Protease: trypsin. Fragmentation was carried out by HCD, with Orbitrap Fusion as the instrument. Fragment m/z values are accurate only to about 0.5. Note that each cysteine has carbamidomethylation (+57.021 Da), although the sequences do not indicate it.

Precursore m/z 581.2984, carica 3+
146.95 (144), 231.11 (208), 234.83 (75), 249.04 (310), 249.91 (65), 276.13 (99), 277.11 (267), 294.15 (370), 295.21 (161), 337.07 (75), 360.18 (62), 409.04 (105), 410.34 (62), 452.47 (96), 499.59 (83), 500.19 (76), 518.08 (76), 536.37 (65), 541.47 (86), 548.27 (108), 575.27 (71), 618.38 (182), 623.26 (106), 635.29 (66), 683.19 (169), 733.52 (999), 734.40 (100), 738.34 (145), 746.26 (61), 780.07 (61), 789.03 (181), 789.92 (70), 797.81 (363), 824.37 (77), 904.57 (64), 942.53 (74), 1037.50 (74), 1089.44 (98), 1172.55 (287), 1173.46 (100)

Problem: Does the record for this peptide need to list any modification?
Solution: No, none.

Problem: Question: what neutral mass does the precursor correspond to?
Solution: With 1.00728 as the proton mass, (m/z − 1.00728) × 3 = 1740.873 Da.

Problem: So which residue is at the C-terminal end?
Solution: K, lysine.

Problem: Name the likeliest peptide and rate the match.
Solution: FETEFAIRLPEDFK, 99%

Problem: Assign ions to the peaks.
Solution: 733.52 [y12++], 294.15 [y2], 797.81 [y13++], 249.04 [a2], 277.11 [b2 or y2-NH3], 618.38 [y10++], 683.19 [y11++], 146.95 [y1], 409.04 [y3], 276.13 [y2-H2O], 1089.44 [b9-H2O], 452.47 [y7++], 500.19 [y8-H2O++], 575.27 [precursor-H2O+++], 635.29 [y5], 904.57 [y7], 360.18 [b3-H2O]

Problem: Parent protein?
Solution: SMI1 / KNR4 family protein (HMPREF0389_00620, D6GPJ9), residues 49 to 62.

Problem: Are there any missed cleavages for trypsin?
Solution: 1 in total, after R8.

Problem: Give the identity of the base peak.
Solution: Identity of m/z 733.52: y12++ - the last 12 residues (TEFAIRLPEDFK), charge 2+.

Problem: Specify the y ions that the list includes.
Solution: y1, y2, y3, y5, y7, y10, y11, y12 and y13.